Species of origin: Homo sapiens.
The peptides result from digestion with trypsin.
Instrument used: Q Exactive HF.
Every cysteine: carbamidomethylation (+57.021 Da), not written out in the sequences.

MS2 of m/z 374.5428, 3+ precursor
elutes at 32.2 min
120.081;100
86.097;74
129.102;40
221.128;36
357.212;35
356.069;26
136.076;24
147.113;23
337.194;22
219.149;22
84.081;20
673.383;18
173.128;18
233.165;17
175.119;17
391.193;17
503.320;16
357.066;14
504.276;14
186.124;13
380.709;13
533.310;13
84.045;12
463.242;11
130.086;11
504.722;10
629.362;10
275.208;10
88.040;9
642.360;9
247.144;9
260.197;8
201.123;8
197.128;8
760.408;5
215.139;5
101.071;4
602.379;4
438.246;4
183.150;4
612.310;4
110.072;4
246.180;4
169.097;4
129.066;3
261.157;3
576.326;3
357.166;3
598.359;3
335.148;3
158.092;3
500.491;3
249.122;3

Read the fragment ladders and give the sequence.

The neutral mass of the precursor (m/z 374.5428, 3+) is 1120.607 Da.

Reading the y ions from the C-terminus, with water plus a proton (19.018) as the start:
y1 175.119: +156.101 = R
y2 335.148: +160.029 = C(+57.02)
y3 463.242: +128.094 = K
y4 576.326: +113.084 = L/I
y5 673.383: +97.057 = P
y6 760.408: +87.025 = S
Mass difference, last y ion to MH+: 361.21 = an unassigned stretch

Together the steps give {361.21}SPLKCR, with each open stretch written as its mass. Read L as L or I.

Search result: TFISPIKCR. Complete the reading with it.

TFI accounts for the 361.21 gap (calc. 361.200).
The whole peptide comes to 1120.606 Da, against 1120.607 measured.

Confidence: near certain
Peak labels:
immonium F	120.081
immonium L/I	86.097
a2+	221.128
y5++	337.194
immonium K-NH3	84.081
y5+	673.383
y1+	175.119
y6++	380.709
y3+	463.242
y6+	760.408
y4+	576.326
y2+	335.148
y1-NH3+	158.092
b2+	249.122